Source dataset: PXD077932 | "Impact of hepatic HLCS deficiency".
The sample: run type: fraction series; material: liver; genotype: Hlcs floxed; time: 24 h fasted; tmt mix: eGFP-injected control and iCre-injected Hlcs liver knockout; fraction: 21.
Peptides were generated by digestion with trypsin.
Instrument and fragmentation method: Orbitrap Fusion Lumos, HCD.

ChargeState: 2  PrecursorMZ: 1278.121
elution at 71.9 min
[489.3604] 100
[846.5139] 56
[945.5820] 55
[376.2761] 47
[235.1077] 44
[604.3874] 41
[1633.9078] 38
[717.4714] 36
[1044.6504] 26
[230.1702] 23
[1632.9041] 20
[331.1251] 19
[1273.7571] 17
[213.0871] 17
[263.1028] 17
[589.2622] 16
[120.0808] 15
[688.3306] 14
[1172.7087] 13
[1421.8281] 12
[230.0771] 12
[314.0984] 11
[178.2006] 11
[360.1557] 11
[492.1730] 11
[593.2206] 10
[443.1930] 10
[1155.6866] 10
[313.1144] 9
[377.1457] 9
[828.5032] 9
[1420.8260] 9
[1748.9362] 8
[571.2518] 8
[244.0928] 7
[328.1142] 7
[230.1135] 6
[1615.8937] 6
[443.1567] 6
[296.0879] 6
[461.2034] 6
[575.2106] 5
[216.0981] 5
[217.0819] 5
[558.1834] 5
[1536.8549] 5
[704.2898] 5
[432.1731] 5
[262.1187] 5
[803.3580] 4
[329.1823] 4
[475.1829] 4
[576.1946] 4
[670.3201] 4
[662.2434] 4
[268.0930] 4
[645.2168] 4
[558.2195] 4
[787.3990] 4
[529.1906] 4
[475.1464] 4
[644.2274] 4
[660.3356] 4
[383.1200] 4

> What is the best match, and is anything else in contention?
DFNDTSQDPDFTQVVELDLK[+229.1629] (very strong)

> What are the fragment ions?
120.0808 immonium F
213.0871 internal-DP
216.0981 internal-SQ
217.0819 internal-DT
230.0771 internal-ND
230.1135 internal-TQ
230.1702 cleaved tag
235.1077 a_2
244.0928 internal-QD
262.1187 internal-FN
263.1028 b_2
313.1144 internal-NDT-H2O
328.1142 internal-DPD
329.1823 internal-TQV
331.1251 internal-NDT
360.1557 internal-PDF
376.2761 y_1
377.1457 b_3
432.1731 internal-DTSQ
461.2034 internal-PDFT
475.1464 b_4-NH3
475.1829 internal-DPDF
489.3604 y_2
492.1730 b_4
575.2106 b_5-H2O
576.1946 b_5-NH3
589.2622 internal-PDFTQ
593.2206 b_5
604.3874 y_3
662.2434 b_6-H2O
688.3306 internal-PDFTQV
717.4714 y_4
828.5032 y_5-H2O
846.5139 y_5
945.5820 y_6
1044.6504 y_7
1155.6866 y_8-NH3
1172.7087 y_8
1273.7571 y_9
1420.8260 y_10
1421.8281 y_10 13C
1632.9041 y_12
1633.9078 y_12 13C

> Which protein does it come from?
Cytoplasmic aconitate hydratase (Aco1, P28271), residues 345 to 364.

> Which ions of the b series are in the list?
b2, b3, b4 and b5.

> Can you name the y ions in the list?
y1, y2, y3, y4, y5, y6, y7, y8, y9, y10 and y12.

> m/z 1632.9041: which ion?
It is y_12 at m/z 1632.9041: the last 12 residues (PDFTQVVELDLK), charge 1+.